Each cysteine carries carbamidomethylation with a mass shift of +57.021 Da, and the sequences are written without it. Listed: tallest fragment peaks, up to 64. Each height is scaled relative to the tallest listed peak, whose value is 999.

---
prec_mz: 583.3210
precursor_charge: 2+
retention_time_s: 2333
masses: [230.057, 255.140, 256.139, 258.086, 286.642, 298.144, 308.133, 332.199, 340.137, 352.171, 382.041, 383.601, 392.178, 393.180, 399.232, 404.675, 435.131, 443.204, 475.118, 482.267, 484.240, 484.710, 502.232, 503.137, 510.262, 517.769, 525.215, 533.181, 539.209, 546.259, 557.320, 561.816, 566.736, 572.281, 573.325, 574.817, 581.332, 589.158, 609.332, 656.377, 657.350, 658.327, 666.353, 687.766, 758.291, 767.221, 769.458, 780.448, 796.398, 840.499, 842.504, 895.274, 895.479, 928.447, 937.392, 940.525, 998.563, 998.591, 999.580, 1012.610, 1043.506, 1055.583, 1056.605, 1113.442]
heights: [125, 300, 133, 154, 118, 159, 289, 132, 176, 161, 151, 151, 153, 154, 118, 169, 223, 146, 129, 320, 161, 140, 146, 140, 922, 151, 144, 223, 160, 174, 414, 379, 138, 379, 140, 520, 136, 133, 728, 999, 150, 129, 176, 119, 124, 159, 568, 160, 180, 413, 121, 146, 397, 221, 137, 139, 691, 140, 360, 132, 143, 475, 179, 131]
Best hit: unknown
Measured neutral mass: 1164.627 Da

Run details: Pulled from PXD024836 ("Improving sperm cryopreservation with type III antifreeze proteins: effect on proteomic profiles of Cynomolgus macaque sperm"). Sample details: organism: Macaca fascicularis; material: sperm. Protease: trypsin. The mass spectrometer used for acquisition was timsTOF Pro.